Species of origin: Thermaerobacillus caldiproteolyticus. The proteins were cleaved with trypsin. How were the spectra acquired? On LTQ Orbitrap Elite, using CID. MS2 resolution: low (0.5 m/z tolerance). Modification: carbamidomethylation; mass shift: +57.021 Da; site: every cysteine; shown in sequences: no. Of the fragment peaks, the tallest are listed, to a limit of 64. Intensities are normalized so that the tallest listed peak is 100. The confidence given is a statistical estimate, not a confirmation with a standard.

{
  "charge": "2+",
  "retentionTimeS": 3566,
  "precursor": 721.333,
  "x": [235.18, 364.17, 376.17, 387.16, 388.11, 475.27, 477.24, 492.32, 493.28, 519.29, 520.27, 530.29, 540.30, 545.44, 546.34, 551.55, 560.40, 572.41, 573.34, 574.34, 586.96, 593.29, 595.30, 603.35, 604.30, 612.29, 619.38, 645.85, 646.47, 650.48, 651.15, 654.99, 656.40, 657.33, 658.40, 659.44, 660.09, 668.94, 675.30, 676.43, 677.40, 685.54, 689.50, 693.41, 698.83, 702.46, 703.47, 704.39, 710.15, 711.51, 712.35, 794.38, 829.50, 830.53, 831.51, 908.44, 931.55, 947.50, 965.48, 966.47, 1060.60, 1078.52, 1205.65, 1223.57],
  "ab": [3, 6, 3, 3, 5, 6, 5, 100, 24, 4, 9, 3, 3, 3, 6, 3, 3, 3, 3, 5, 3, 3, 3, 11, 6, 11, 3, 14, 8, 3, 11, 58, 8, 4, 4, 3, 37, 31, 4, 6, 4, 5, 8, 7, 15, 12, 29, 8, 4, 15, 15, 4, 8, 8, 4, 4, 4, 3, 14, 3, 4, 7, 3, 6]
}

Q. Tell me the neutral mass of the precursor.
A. 1440.651 Da, from (m/z − 1.00728) × 2.

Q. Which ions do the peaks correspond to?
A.
| m/z | ion |
|---|---|
| 530.29 | y5 |
| 693.41 | y6 +Y |
| 794.38 | y7 +T |
| 908.44 | y8 +N |
| 965.48 | y9 +G |
| 1078.52 | y10 +L |
| 235.18 | b2 +AY |
| 364.17 | b3 +E |
| 477.24 | b4 +L |
| 1223.57 | b11 |
| 612.29 | b11²⁺ |
| 668.94 | b12²⁺ +L |
| 675.30 | y6-H2O |
| 947.50 | y9-H2O |
| 1060.60 | y10-H2O |
| 1205.65 | b11-H2O |
| 603.35 | b11-H2O²⁺ |
| 660.09 | b12-H2O²⁺ |
| 712.35 | prec-H2O²⁺ |
| 966.47 | y9+i |

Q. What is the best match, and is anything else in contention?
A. AYELGNTYSHSLS, 99%

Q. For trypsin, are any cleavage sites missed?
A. Missed cleavages: none.

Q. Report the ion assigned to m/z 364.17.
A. What appears at m/z 364.17 is b3, namely the first 3 residues (AYE), charge 1+.